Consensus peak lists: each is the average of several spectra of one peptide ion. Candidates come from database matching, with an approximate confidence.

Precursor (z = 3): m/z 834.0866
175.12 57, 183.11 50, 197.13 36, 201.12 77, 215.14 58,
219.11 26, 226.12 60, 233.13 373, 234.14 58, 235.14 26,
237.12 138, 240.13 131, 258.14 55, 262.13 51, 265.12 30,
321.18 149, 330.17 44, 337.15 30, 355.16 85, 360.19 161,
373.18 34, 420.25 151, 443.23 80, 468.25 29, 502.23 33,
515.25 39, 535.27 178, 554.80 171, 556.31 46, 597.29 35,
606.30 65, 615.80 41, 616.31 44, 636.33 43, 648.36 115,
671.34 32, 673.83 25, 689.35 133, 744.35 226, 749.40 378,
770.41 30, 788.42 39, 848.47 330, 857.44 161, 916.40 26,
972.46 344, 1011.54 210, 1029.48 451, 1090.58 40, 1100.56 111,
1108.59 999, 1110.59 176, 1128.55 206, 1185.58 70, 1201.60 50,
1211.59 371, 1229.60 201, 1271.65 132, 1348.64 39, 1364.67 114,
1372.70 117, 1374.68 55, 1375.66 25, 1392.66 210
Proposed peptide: TDREIELDGVTYPYVTIDVSSK
Probability correct: 0.99
PTMs: none; Elemental formula: C110H174N26O40; Calculated mass: 2499.2381 Da; Backbone bonds with an ion: 16 of 21; Taxon: Escherichia coli; Residues whose order the peaks leave open: T1-E4, I5-E6, S21-K22
Explained peaks:
183.11 → internal VT-H2O
197.13 → internal TI-H2O
201.12 → internal VT
215.14 → internal TI
234.14 → y2
237.12 → internal TY-CO
240.13 → internal GVT-H2O
258.14 → internal GVT
265.12 → internal TY
321.18 → y3
330.17 → internal TID
360.19 → internal PYV
373.18 → internal DGVT
420.25 → y4
502.23 → b4
515.25 → b9 2+
535.27 → y5
554.80 → y10 2+
606.30 → b11-H2O 2+
636.33 → y11 2+
648.36 → y6
689.35 → internal PYVTID
744.35 → b6
749.40 → y7
848.47 → y8
857.44 → b7
972.46 → b8
1011.54 → y9
1029.48 → b9
1100.56 → a10
1108.59 → y10
1128.55 → b10
1201.60 → a11
1211.59 → b11-H2O
1229.60 → b11
1271.65 → y11
1364.67 → a12
1372.70 → y12
1392.66 → b12

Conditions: The origin of the sample is Escherichia coli. The method of fragmentation was HCD.